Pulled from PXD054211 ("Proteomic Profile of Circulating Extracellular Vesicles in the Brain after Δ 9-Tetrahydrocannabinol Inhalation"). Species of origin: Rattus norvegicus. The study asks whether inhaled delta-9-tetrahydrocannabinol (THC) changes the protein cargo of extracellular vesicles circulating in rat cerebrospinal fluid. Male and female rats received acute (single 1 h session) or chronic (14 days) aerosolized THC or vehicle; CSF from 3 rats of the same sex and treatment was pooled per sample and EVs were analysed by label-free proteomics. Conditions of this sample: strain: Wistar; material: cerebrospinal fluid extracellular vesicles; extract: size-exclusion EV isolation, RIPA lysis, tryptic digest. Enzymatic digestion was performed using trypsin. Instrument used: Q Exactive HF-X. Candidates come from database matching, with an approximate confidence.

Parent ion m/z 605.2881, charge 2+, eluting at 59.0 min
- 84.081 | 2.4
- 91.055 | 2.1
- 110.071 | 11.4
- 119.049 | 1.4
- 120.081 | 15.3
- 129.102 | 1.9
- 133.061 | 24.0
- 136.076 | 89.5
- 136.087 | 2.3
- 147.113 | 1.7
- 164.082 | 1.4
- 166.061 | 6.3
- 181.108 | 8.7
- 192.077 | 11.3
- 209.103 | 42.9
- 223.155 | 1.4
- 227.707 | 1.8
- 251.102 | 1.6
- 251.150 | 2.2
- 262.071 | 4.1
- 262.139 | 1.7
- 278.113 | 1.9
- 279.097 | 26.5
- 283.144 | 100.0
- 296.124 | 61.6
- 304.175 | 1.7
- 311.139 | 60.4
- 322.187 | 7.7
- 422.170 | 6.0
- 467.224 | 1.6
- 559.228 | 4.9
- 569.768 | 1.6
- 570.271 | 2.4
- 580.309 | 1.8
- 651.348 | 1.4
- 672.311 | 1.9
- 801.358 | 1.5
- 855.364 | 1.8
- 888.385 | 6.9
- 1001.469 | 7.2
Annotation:
y1: 147.113
y2: 262.139
y3: 422.170
y4: 559.228
y5: 672.311
y6: 801.358
y7: 888.385
y8: 1001.469
y9^2+: 569.768
b2: 209.103
b3: 322.187
b6: 651.348
y1-18: 129.102
b3-18: 304.175
a2: 181.108
internal HLSE: 467.224
Imm-K-17: 84.081
Imm-H: 110.071
Candidate: AHLSELHC(cam)DK
Reliability: almost certain
Also possible: none
Modified residues: carbamidomethylation on C8
Molecular formula: C50H80N16O17S
Calculated mass: 1208.5608 Da
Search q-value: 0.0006
Precursor neutral mass: 1208.562 Da
Cleavage: one end was not made by the enzyme
Stretches of unproven order: none